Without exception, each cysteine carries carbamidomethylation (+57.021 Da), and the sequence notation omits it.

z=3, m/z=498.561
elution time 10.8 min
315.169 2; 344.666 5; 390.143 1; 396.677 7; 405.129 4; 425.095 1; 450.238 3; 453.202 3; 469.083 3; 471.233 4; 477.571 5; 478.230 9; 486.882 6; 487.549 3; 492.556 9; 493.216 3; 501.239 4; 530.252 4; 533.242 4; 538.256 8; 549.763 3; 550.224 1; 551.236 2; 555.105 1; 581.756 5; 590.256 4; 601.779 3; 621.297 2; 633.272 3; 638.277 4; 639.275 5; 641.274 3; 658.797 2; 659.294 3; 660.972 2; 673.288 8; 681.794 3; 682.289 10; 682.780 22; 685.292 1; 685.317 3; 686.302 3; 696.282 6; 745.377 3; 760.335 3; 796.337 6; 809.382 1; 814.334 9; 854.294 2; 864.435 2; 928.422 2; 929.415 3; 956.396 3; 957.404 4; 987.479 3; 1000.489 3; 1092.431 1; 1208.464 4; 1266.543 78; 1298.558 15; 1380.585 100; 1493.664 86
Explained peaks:
m/z 538.256: y4+
m/z 685.292: y5+ +M(+15.99)
m/z 814.334: y6+ +E
m/z 590.256: y9++ +DHI
m/z 1266.543: y10+ +S
m/z 1380.585: y11+ +N
m/z 315.169: b3+ +INS
m/z 809.382: b7+
m/z 956.396: b8+ +M(+15.99)
m/z 621.297: y5-CH4SO+
m/z 796.337: y6-H2O+
m/z 581.756: y9-NH3++
m/z 681.794: y11-H2O++
m/z 682.289: y11-NH3++
m/z 550.224: b5-NH3+
m/z 396.677: b7-NH3++
m/z 551.236: b9-H2O++
m/z 492.556: precursor-H2O+++
m/z 1493.664: precursor+
Peptide call: INSDHIEM(+15.99)YAER (0.99)
PTMs: oxidation on M8
Monoisotopic mass: 1492.6616 Da
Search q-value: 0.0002
Neutral mass: 1492.661 Da

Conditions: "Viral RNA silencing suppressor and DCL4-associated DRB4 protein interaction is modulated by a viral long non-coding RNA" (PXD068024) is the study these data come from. Species sampled: Nicotiana benthamiana. Sample details: material: leaf; treatment: TurboID-EYFP-p14 (bait); extract: streptavidin enrichment of biotinylated proteins; dose: 200 µM biotin; time: 40 h post-infiltration plus 6 h biotin; method: timsTOF Pro 2, DDA. Protease: trypsin.